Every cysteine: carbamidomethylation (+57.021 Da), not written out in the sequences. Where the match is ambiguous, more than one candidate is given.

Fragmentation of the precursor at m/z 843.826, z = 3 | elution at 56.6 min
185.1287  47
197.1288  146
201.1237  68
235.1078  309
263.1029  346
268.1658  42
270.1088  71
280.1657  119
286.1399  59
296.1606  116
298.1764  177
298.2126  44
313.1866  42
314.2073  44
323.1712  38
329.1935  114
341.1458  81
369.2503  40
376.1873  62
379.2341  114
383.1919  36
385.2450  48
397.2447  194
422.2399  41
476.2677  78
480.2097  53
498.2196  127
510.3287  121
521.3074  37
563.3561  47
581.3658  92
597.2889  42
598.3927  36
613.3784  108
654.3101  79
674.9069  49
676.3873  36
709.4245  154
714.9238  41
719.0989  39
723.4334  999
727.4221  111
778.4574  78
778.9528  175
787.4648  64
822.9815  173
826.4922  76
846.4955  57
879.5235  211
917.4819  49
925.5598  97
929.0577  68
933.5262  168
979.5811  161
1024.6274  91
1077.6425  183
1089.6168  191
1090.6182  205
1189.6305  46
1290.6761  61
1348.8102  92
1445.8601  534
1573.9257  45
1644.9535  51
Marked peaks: y5 at 613.3784; y6 at 727.4221; y7 at 826.4922; y8 at 925.5598; y9 at 1024.6274; y12 at 1348.8102; y12++ at 674.9069; y13 at 1445.8601; y13++ at 723.4334; y14 at 1573.9257; y14++ at 787.4648; y15 at 1644.9535; y15++ at 822.9815; y16++ at 879.5235; y17++ at 929.0577; y18++ at 979.5811; y20++ at 1077.6425; b2 at 263.1029; b3 at 376.1873; y13-NH3++ at 714.9238; y14-NH3++ at 778.9528; a2 at 235.1078; int IA at 185.1287; int PV at 197.1288; int VT at 201.1237; int PVT-H2O at 280.1657; int PVT at 298.1764; int VVV at 298.2126; int IAQ at 313.1866; int TVI at 314.2073; int QPP at 323.1712; int TVIA at 385.2450; int PVTV at 397.2447; int PPQV at 422.2399; int PVTVI at 510.3287; int PPQVV at 521.3074; int PVTVIA at 581.3658
Top candidate: DFIPVTVIAQPPQVVVVNPNRVK (very strong)
Molecular formula: C117H193N31O31 | Monoisotopic mass: 2528.4479 Da | Explained intensity: 71% | Source protein: Probable extra-cytoplasmic solute receptor (H16_A2980, Q0K7G5) | Location: 127-149 | Taxon: Cupriavidus necator | Stretches of unproven order: D1-F2, P4-V5, P12-V14, P19-K23

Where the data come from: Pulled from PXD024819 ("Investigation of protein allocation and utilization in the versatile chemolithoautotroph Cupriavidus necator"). organism=Cupriavidus necator H16. Sample details: strain: H16 (DSM 428); genome: GCA_000009285.2; material: whole cells; setting: chemostat steady state; medium: minimal medium, ammonium limitation (fructose carbon source); dilution rate: 0.25 per hour. Protein cleavage by trypsin. Spectra were acquired by HCD fragmentation; the instrument was Q Exactive HF.